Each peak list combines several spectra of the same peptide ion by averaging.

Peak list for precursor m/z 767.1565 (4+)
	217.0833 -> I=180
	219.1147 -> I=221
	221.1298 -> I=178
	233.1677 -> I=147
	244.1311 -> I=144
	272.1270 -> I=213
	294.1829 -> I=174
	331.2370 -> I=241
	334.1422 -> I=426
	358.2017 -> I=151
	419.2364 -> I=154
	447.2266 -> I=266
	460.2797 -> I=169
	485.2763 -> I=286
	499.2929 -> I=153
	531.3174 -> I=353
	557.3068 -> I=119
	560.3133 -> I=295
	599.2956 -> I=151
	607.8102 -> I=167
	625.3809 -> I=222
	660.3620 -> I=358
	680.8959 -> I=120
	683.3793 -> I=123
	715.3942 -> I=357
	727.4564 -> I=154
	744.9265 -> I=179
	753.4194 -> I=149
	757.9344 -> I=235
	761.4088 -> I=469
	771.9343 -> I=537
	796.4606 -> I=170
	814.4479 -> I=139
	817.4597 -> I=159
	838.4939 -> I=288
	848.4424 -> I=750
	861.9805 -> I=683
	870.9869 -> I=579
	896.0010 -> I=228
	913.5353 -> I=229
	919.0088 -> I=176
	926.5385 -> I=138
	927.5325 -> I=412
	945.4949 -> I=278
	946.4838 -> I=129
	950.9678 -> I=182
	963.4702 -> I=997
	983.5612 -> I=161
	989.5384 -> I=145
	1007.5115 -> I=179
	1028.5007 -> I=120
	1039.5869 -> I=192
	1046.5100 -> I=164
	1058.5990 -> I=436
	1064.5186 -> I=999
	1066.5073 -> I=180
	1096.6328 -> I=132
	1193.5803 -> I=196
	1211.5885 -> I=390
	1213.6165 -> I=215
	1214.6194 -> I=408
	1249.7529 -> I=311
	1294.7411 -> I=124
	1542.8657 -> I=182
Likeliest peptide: FAAL(+15.99)LQEGTIKQNIPTLFTDSTEAEAIK
Est. probability: 90%
Calculated mass: 3064.5968 Da
Matched intensity: 33%
Order taken from the database: F1-A2, A3-L4, L5-L17, T22-E23, A26-K28
Ion assignments:
1064.52  y10
963.47  y9
848.44  y8
761.41  y7
1211.59  y11
531.32  y5
560.31  internal PTLFT
331.24  y3
219.11  b2
272.13  internal AEA
1193.58  y11-H2O
460.28  y4
1046.51  y10-H2O
419.24  b4

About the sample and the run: Sample species: Escherichia coli. Fragmentation: HCD.